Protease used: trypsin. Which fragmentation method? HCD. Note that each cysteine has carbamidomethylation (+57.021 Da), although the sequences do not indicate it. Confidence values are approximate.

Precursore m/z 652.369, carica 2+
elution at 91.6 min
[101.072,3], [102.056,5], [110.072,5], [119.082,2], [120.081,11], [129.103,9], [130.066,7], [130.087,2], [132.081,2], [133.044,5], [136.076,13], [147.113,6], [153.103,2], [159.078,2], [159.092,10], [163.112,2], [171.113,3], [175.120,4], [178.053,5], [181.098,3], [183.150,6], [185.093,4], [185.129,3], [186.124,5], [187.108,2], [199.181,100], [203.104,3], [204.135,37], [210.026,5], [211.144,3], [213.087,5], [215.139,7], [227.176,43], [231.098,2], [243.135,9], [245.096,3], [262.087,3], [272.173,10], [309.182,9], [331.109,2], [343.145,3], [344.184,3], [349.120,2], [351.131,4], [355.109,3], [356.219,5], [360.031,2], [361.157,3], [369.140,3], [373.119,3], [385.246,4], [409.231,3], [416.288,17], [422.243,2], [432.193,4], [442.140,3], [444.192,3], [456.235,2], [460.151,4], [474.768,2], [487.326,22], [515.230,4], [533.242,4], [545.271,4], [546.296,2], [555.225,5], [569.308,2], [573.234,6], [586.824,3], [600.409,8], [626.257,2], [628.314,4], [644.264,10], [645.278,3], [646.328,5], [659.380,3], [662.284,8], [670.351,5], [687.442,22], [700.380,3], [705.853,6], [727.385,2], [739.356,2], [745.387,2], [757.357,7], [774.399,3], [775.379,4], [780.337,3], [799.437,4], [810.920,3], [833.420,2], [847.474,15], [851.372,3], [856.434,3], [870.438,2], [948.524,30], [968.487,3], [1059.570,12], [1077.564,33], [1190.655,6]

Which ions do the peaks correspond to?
{"E immonium": 102.056, "y1-18": 129.103, "y1-17": 130.087, "C(cam) immonium": 133.044, "y1": 147.113, "internal-IA": 185.129, "y2-18": 186.124, "y2-17": 187.108, "a2": 199.181, "internal-ET-28": 203.104, "y2": 204.135, "internal-ET-18": 213.087, "internal-LE-28": 215.139, "b2": 227.176, "internal-ET": 231.098, "internal-LE": 243.135, "internal-TC": 262.087, "internal-TCS-18": 331.109, "internal-CSI-18": 343.145, "internal-LET": 344.184, "internal-TCS": 349.120, "b3": 356.219, "internal-CSI": 361.157, "internal-SIAL": 385.246, "y4": 416.288, "internal-CSIA": 432.193, "y9^2": 474.768, "y5": 487.326, "y11-18^2": 586.824, "y6": 600.409, "y7": 687.442, "y8": 847.474, "b8-18": 870.438, "y9": 948.524, "y10": 1077.564, "y11": 1190.655}

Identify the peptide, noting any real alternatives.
{"LLETCSIALVGK": "99%"}